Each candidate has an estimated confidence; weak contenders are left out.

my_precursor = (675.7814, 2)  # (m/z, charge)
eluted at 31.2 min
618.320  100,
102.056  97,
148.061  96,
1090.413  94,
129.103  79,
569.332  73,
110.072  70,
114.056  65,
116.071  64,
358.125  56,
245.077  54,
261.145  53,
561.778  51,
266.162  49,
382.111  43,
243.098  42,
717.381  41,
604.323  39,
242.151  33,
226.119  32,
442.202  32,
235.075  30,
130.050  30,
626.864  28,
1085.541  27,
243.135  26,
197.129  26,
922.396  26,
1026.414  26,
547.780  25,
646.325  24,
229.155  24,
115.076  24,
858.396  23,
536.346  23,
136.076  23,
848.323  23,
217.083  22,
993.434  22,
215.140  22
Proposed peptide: (+42.01)-AEDADM(+15.99)RNELE
Match confidence: 0.99
PTMs: acetylation on the N-terminus and oxidation on M6; Calculated mass: 1349.5405 Da; Share of listed intensity explained: 38%; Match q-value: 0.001; From protein: Synaptosomal-associated protein 25 (Snap25, P60879); Location: 2-12
Fragment matches:
102.06 imm(E)
148.06 y1
1090.41 b9
114.06 b1
358.13 b3
261.15 y2
243.10 b2
130.05 y1-H2O
243.14 y2-H2O
922.40 y7
1026.41 b9-CH4SO
858.40 y7-CH4SO
993.43 y8

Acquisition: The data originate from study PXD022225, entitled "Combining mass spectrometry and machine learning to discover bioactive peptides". The biological material was derived from Mus musculus. Recorded for this sample: material: brain; strain: C57BL/KS; genotype: Lepr db/+; health: lean control; time: age 15 weeks. The workflow contained no protease digestion step. Fragmentation | HCD.